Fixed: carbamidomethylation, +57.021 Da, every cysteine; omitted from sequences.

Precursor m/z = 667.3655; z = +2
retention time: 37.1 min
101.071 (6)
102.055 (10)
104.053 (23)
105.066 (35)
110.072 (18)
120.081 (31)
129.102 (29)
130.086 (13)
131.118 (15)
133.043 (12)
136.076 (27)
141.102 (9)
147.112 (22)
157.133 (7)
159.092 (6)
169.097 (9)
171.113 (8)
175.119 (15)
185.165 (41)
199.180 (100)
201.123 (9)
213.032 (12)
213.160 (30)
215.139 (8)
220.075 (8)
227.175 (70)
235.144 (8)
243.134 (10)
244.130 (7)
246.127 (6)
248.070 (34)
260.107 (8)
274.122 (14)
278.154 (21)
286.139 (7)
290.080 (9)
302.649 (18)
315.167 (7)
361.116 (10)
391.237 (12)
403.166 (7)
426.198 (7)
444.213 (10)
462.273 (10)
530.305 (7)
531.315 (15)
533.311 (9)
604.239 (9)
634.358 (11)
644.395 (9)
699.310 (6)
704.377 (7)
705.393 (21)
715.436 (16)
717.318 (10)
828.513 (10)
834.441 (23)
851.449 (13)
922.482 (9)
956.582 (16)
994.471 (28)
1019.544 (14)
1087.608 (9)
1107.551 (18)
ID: ILLCEATAAIMK
Probability: 99%
Alternative assignments: nothing close
Modified residues: only the fixed ones
Molecular formula: C58H104N14O17S2
Share of listed intensity explained: 45%
Observed mass: 1332.716 Da
Annotated peaks: 102.06 imm E, 104.05 imm M, 129.10 y1-H2O, 130.09 y1-NH3, 133.04 imm C(cam), 147.11 y1, 199.18 a2, 227.18 b2, 244.13 internal ATA, 278.15 y2, 315.17 internal ATAA, 361.12 internal CEA, 391.24 y3, 403.17 internal LCE, 462.27 y4, 533.31 y5, 634.36 y6, 705.39 y7, 834.44 y8, 994.47 y9, 1107.55 y10

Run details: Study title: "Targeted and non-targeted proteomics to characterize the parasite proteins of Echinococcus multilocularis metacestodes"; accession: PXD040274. The origin of the sample is Echinococcus multilocularis. Recorded for this sample: material: metacestode vesicle tissue; method: nanoLC C18, Q Exactive, data-dependent label-free. The peptides come from proteins digested with trypsin. The technique used to fragment the peptides was HCD.